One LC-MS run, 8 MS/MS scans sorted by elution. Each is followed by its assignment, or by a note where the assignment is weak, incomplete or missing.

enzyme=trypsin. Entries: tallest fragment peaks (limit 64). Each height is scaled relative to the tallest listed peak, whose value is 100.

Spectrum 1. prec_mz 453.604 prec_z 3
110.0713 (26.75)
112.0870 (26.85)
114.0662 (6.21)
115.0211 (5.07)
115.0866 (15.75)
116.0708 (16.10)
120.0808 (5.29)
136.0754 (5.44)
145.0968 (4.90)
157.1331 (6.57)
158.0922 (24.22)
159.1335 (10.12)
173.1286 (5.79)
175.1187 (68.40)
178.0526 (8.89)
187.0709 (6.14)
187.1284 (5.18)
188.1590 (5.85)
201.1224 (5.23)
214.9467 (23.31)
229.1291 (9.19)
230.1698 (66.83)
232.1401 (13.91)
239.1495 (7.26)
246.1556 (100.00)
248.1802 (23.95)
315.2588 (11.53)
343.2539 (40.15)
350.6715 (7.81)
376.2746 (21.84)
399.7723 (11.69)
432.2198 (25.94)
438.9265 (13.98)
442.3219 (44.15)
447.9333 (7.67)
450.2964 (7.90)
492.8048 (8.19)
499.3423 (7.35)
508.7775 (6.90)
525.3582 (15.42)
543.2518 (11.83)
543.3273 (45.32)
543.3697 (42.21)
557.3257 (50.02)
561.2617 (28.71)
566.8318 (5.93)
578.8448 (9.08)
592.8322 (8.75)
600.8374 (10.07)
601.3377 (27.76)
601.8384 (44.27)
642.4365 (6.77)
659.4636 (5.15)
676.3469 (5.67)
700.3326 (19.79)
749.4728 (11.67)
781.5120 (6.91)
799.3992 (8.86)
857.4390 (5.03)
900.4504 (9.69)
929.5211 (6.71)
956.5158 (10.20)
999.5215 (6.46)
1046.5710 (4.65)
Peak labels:
175.1187,y1 +R
246.1556,y2 +A
432.2198,y4 +GE
561.2617,y5 +E
508.7775,y9++
343.2539,b1 +[TMT6plex]-L
442.3219,b2 +V
543.3697,b3 +T
642.4365,b4 +V
399.7723,b5++ +R
492.8048,b7++ +EG
557.3257,b8++ +E
158.0922,y1-NH3
229.1291,y2-NH3
543.2518,y5-H2O
700.3326,y6-NH3
350.6715,y6-NH3++
799.3992,y7-NH3
900.4504,y8-NH3
999.5215,y9-NH3
525.3582,b3-H2O
781.5120,b5-NH3
315.2588,a1
173.1286,int(VT-CO)
187.0709,int(EG)
201.1224,int(VT)
112.0870,R-NH3 immonium
230.1698,intact tag
Best hit: [TMT6plex]-LVTVREGEAR, firm
Calculated mass: 1357.7881 Da
Explained intensity: 60%

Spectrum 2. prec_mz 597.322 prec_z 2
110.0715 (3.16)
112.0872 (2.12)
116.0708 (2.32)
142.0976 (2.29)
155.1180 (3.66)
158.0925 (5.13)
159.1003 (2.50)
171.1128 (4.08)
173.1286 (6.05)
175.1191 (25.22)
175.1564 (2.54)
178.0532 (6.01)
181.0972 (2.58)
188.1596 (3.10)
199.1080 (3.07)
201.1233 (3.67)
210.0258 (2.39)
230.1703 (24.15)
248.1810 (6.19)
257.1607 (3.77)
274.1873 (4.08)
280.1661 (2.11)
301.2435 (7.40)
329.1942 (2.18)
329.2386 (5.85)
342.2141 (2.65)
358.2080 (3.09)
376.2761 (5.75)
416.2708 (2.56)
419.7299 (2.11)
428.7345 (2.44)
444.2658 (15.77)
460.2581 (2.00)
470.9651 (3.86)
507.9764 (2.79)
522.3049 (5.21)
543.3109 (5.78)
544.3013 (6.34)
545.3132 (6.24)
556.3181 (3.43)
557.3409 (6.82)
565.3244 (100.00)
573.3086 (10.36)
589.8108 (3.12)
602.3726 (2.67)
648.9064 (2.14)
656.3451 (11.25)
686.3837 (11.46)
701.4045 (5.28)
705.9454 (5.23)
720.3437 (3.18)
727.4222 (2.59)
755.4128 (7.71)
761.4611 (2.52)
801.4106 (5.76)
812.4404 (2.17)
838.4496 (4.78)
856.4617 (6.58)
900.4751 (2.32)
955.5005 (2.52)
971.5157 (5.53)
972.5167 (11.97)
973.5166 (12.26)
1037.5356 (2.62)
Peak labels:
175.1191,y1 +R
274.1873,y2 +V
329.2386,b1 +[TMT6plex]-V
444.2658,b2 +D
573.3086,b3 +E
720.3437,b4 +M[Oxidation]
158.0925,y1-NH3
257.1607,y2-NH3
358.2080,y3-NH3
557.3409,y5-CH4SO
686.3837,y6-CH4SO
801.4106,y7-CH4SO
656.3451,b4-CH4SO
755.4128,b5-CH4SO
856.4617,b6-CH4SO
301.2435,a1
416.2708,a2
545.3132,a3
565.3244,prec-CH4SO++
112.0872,R-NH3 immonium
230.1703,intact tag
Best hit: [TMT6plex]-VDEM[Oxidation]VTVR, firm
Calculated mass: 1192.6325 Da
Explained intensity: 62%

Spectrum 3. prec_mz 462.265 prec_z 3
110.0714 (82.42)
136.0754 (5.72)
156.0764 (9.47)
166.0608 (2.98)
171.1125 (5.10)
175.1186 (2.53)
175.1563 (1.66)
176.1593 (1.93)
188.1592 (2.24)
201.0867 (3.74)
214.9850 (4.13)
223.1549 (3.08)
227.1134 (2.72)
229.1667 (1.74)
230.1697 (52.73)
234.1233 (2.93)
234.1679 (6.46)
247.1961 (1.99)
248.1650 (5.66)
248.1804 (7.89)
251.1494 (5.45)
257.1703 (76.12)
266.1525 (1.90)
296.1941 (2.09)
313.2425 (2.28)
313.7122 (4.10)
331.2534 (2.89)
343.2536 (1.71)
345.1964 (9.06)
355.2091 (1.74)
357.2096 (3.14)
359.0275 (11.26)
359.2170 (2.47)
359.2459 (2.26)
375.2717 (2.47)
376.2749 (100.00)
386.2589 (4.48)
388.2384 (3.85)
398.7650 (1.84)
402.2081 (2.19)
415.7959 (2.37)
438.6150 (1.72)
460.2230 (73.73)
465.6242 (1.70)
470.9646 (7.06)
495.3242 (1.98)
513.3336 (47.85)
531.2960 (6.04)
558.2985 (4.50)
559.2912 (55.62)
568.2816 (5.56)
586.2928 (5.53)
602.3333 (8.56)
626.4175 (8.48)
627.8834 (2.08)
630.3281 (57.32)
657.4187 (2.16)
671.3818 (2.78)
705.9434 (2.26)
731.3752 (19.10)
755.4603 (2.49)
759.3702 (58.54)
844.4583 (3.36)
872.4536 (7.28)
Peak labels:
376.2749,y1 +K[TMT6plex]
513.3336,y2 +H
257.1703,y2++
626.4175,y3 +L
313.7122,y3++
755.4603,y4 +E
345.1964,b1 +[TMT6plex]-D
460.2230,b2 +D
559.2912,b3 +V
630.3281,b4 +A
759.3702,b5 +E
872.4536,b6 +L
359.2459,y1-NH3
495.3242,y2-H2O
531.2960,a3
602.3333,a4
731.3752,a5
844.4583,a6
171.1125,int(VA)
201.0867,int(AE)
223.1549,int(LH-CO)
251.1494,int(LH)
110.0714,H immonium
230.1697,intact tag
Best hit: [TMT6plex]-DDVAELHK[TMT6plex], firm
Calculated mass: 1383.7764 Da
Explained intensity: 83%

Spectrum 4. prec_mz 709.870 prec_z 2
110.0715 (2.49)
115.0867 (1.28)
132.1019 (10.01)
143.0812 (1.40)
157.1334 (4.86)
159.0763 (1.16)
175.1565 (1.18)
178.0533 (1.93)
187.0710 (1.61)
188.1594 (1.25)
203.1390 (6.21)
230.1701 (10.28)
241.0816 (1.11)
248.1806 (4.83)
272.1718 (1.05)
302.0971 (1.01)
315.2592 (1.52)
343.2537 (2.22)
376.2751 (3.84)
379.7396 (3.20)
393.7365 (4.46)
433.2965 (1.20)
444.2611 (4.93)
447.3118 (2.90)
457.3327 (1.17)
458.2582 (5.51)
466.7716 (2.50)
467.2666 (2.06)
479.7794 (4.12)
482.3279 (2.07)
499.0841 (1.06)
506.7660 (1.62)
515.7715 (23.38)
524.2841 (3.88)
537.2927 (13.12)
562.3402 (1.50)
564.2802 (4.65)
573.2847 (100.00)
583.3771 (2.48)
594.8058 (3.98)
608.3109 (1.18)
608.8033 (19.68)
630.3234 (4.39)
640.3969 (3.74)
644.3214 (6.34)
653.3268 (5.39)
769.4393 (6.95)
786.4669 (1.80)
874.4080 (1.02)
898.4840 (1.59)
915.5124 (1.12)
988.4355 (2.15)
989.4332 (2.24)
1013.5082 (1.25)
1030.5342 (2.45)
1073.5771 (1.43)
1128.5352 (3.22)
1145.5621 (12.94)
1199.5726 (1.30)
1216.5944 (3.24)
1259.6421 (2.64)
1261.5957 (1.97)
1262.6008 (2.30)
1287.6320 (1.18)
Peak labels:
132.1019,y1 +I
203.1390,y2 +A
343.2537,b1 +[TMT6plex]-I
786.4669,b5
393.7365,b5++
915.5124,b6 +E
458.2582,b6++
1030.5342,b7 +D
515.7715,b7++
1145.5621,b8 +D
573.2847,b8++
1216.5944,b9 +A
608.8033,b9++
1287.6320,b10 +A
644.3214,b10++
482.3279,b2-NH3
583.3771,b3-NH3
640.3969,b4-NH3
769.4393,b5-NH3
898.4840,b6-NH3
1013.5082,b7-NH3
506.7660,b7-H2O++
1128.5352,b8-NH3
564.2802,b8-H2O++
1199.5726,b9-NH3
315.2592,a1
1259.6421,a10
115.0867,int(AA-CO)
143.0812,int(AA)
159.0763,int(TG)
187.0710,int(GE)
302.0971,int(DDA)
230.1701,intact tag
Best hit: [TMT6plex]-IRTGEEDDAAI, firm
Calculated mass: 1417.7252 Da
Explained intensity: 73%

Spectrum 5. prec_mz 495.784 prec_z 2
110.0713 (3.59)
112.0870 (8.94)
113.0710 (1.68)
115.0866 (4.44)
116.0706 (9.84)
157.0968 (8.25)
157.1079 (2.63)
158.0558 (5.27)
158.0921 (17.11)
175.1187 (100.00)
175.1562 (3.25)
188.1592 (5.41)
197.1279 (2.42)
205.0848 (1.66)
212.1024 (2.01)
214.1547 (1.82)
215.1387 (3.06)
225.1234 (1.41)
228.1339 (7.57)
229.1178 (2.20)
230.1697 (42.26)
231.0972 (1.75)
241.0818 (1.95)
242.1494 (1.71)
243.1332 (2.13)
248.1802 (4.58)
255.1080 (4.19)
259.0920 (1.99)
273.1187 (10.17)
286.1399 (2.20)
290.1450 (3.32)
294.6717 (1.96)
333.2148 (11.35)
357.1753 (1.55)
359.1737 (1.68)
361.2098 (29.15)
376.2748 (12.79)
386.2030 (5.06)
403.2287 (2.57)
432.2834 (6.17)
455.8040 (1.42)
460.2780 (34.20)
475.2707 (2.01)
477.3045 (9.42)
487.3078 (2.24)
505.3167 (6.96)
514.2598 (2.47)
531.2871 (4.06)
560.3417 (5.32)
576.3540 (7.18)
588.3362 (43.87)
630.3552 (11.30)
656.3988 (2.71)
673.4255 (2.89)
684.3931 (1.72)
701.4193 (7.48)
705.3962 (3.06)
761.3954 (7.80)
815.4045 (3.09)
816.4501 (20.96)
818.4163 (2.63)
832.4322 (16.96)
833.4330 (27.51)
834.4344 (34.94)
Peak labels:
175.1187,y1 +R
290.1450,y2 +D
531.2871,y5 +AAV
630.3552,y6 +V
361.2098,b1 +[TMT6plex]-M
460.2780,b2 +V
701.4193,b5 +AAV
816.4501,b6 +D
157.1079,y1-H2O
158.0921,y1-NH3
273.1187,y2-NH3
514.2598,y5-NH3
333.2148,a1
432.2834,a2
673.4255,a5
242.1494,int(VAA)
286.1399,int(AVD)
357.1753,int(AAVD)
112.0870,R-NH3 immonium
230.1697,intact tag
Best hit: [TMT6plex]-MVAAVDR, fair

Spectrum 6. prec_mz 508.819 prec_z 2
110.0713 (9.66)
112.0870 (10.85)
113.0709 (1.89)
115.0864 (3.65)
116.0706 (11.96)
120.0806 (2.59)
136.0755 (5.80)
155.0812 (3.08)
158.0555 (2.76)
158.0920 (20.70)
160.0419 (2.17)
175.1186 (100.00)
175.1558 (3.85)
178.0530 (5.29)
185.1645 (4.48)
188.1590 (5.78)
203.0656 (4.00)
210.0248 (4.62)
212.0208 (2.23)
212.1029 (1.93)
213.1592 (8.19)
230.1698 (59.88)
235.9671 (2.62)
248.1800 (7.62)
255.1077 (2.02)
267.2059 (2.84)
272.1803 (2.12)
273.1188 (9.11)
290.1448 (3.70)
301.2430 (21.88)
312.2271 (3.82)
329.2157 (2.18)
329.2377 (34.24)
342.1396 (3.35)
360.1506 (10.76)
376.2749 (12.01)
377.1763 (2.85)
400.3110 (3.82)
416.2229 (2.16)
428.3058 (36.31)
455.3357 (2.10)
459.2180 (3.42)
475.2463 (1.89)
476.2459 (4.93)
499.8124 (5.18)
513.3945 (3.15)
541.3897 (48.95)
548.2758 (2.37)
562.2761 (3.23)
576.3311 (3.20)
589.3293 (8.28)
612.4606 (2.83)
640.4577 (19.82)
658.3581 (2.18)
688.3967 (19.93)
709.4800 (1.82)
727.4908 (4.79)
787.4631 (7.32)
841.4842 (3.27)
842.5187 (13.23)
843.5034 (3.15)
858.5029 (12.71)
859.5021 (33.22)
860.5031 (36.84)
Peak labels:
175.1186,y1 +R
290.1448,y2 +D
377.1763,y3 +S
476.2459,y4 +V
589.3293,y5 +L
688.3967,y6 +V
329.2377,b1 +[TMT6plex]-V
428.3058,b2 +V
541.3897,b3 +L
640.4577,b4 +V
727.4908,b5 +S
842.5187,b6 +D
158.0920,y1-NH3
273.1188,y2-NH3
360.1506,y3-NH3
459.2180,y4-NH3
709.4800,b5-H2O
301.2430,a1
400.3110,a2
513.3945,a3
612.4606,a4
499.8124,prec-H2O++
185.1645,int(VL-CO)
203.0656,int(SD)
213.1592,int(VL)
312.2271,int(VLV)
112.0870,R-NH3 immonium
230.1698,intact tag
Best hit: [TMT6plex]-VVLVSDR, firm
Calculated mass: 1015.6229 Da
Explained intensity: 69%

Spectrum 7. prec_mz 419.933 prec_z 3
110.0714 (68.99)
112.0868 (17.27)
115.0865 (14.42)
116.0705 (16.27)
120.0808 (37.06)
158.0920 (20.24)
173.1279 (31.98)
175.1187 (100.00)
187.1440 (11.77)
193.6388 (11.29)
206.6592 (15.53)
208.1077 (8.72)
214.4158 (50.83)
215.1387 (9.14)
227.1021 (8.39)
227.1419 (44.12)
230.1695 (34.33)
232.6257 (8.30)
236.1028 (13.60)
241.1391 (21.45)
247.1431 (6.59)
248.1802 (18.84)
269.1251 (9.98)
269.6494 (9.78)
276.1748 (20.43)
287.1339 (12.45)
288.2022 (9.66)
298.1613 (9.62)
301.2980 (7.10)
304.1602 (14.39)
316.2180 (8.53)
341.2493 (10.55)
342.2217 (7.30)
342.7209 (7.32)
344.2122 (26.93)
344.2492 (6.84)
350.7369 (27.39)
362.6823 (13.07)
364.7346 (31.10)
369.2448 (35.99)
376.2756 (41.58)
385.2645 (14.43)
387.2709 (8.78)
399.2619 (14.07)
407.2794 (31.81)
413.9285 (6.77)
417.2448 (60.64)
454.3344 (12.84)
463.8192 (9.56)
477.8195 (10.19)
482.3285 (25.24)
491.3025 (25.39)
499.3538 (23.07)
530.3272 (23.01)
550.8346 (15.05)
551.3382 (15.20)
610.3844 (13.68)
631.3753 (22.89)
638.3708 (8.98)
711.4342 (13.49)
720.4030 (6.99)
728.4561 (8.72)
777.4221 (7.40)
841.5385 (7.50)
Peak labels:
175.1187,y1 +R
304.1602,y2 +E
417.2448,y3 +I
530.3272,y4 +I
631.3753,y5 +T
193.6388,b1++ +[TMT6plex]-R
499.3538,b2 +L
728.4561,b4 +QT
364.7346,b4++
841.5385,b5 +I
477.8195,b6++ +I
158.0920,y1-NH3
287.1339,y2-NH3
482.3285,b2-NH3
610.3844,b3-NH3
711.4342,b4-NH3
413.9285,prec-H2O+++
112.0868,R-NH3 immonium
230.1695,intact tag
Best hit: [TMT6plex]-RLQTIIER, firm
Calculated mass: 1256.7768 Da
Explained intensity: 36%

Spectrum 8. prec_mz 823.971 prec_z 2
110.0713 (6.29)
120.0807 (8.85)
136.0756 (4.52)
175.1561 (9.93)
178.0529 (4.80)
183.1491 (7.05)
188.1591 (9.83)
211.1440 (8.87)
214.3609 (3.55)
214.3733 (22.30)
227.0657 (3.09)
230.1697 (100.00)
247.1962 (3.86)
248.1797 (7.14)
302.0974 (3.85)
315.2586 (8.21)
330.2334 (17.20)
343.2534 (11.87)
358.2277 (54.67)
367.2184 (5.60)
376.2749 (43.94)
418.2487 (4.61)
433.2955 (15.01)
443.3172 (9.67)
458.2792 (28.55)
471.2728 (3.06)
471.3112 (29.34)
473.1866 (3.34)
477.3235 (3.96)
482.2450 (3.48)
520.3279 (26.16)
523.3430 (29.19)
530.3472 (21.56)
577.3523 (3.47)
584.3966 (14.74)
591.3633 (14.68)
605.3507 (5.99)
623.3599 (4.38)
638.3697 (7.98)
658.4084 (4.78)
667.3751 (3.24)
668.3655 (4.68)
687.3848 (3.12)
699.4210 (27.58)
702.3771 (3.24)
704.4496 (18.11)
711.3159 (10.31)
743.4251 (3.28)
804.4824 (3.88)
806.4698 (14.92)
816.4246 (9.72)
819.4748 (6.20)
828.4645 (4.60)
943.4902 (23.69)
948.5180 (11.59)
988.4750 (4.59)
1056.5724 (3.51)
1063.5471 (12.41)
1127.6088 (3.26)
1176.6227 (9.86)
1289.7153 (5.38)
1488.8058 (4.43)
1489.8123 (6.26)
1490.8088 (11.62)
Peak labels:
376.2749,y1 +K[TMT6plex]
433.2955,y2 +G
520.3279,y3 +S
591.3633,y4 +A
704.4496,y5 +L
819.4748,y6 +D
948.5180,y7 +E
1063.5471,y8 +D
1176.6227,y9 +I
1289.7153,y10 +I
358.2277,b1 +[TMT6plex]-Q
471.3112,b2 +I
584.3966,b3 +I
699.4210,b4 +D
828.4645,b5 +E
943.4902,b6 +D
1056.5724,b7 +L
1127.6088,b8 +A
330.2334,a1
443.3172,a2
473.1866,int(IDED)
230.1697,intact tag
Best hit: [TMT6plex]-QIIDEDLASGK[TMT6plex], firm
Calculated mass: 1645.9292 Da
Explained intensity: 58%